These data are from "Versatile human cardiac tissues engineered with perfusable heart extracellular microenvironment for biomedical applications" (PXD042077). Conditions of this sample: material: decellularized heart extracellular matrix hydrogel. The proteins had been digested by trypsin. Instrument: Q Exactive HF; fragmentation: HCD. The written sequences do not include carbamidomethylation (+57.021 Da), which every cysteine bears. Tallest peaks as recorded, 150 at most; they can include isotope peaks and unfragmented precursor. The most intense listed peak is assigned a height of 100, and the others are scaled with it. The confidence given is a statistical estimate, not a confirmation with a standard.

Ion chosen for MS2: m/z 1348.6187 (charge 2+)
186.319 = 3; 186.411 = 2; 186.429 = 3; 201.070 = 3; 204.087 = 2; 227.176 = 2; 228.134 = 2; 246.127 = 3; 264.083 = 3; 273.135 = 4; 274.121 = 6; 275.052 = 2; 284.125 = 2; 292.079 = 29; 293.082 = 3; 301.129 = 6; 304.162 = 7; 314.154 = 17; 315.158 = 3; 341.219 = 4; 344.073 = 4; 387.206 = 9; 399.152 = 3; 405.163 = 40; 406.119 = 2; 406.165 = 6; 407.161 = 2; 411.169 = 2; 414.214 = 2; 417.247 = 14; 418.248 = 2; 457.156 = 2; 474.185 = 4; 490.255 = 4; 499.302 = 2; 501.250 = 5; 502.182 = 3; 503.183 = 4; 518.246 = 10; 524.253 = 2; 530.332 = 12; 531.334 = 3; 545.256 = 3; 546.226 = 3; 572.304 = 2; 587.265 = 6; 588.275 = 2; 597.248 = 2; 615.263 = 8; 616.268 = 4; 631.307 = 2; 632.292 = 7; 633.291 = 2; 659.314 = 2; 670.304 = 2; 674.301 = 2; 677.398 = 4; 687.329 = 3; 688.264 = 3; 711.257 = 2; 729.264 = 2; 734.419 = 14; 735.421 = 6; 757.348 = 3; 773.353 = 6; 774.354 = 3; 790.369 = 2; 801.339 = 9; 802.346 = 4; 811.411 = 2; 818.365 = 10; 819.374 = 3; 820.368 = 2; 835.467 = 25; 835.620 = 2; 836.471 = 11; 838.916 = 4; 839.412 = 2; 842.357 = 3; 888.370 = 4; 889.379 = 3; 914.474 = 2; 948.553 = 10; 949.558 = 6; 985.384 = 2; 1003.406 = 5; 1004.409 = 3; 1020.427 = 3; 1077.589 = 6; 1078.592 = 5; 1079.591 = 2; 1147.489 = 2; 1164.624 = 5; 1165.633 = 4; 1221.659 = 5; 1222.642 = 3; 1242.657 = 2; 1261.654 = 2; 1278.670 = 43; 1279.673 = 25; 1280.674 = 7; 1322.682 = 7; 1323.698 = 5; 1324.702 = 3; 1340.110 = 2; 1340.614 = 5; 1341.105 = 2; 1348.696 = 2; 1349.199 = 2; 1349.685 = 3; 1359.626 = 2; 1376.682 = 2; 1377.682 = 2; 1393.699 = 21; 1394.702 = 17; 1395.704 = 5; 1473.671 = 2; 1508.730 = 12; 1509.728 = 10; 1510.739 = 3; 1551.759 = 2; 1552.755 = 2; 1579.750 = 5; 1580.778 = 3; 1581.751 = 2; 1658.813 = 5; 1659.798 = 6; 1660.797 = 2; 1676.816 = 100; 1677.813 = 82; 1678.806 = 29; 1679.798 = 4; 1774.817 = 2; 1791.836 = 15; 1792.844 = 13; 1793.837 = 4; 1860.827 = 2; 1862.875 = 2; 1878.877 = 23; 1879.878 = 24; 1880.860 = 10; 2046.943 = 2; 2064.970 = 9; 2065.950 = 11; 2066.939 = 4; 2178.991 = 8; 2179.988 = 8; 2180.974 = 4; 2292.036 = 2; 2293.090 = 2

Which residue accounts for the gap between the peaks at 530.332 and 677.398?
For a gap of 147.066, the match is phenylalanine (F), with residue mass 147.068.

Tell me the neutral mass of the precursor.
The expression (m/z − 1.00728) × 2 evaluates to 2695.223 Da.

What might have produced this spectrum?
{"MCLLNWSDPADDGGSEITGFIIER": "99%"}

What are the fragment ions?
304.162 -> y2; 417.247 -> y3; 530.332 -> y4; 677.398 -> y5; 734.419 -> y6; 835.467 -> y7; 948.553 -> y8; 1077.589 -> y9; 1164.624 -> y10; 1221.659 -> y11; 1278.670 -> y12; 1393.699 -> y13; 1508.730 -> y14; 1579.750 -> y15; 1676.816 -> y16; 838.916 -> y16^2+; 1791.836 -> y17; 1878.877 -> y18; 2064.970 -> y19; 2178.991 -> y20; 292.079 -> b2; 405.163 -> b3; 518.246 -> b4; 632.292 -> b5; 818.365 -> b6; 1020.427 -> b8; 1261.654 -> y12-NH3; 1376.682 -> y13-NH3; 1658.813 -> y16-H2O; 1659.798 -> y16-NH3; 1774.817 -> y17-NH3; 2046.943 -> y19-H2O; 615.263 -> b5-NH3; 801.339 -> b6-NH3; 888.370 -> b7-NH3; 1003.406 -> b8-NH3; 264.083 -> a2; 490.255 -> a4; 790.369 -> a6; 1340.110 -> precursor-NH3^2+; 227.176 -> internal LL; 228.134 -> internal LN; 246.127 -> internal CL-CO; 273.135 -> internal NW-CO; 274.121 -> internal CL; 284.125 -> internal DPA; 301.129 -> internal NW; 341.219 -> internal LLN; 387.206 -> internal CLL; 399.152 -> internal DPAD; 414.214 -> internal LNW; 501.250 -> internal CLLN; 293.082 -> b2 M+1; 406.165 -> b3 M+1; 418.248 -> y3 M+1; 531.334 -> y4 M+1; 616.268 -> b5-NH3 M+1; 633.291 -> b5 M+1; 735.421 -> y6 M+1; 802.346 -> b6-NH3 M+1; 819.374 -> b6 M+1; 836.471 -> y7 M+1; 839.412 -> y16^2+ M+1; 889.379 -> b7-NH3 M+1; 949.558 -> y8 M+1; 1004.409 -> b8-NH3 M+1; 1078.592 -> y9 M+1; 1079.591 -> y9 M+2; 1165.633 -> y10 M+1; 1279.673 -> y12 M+1; 1280.674 -> y12 M+2; 1340.614 -> precursor-NH3^2+ M+1; 1341.105 -> precursor-NH3^2+ M+2; 1377.682 -> y13-NH3 M+1; 1394.702 -> y13 M+1; 1395.704 -> y13 M+2; 1509.728 -> y14 M+1; 1510.739 -> y14 M+2; 1660.797 -> y16-NH3 M+1; 1677.813 -> y16 M+1; 1678.806 -> y16 M+2; 1679.798 -> y16 M+3; 1792.844 -> y17 M+1; 1793.837 -> y17 M+2; 1879.878 -> y18 M+1; 2179.988 -> y20 M+1; 2180.974 -> y20 M+2

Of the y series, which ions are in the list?
y2, y3, y4, y5, y6, y7, y8, y9, y10, y11, y12, y13, y14, y15, y16, y17, y18, y19 and y20.

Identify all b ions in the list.
b2, b3, b4, b5, b6 and b8.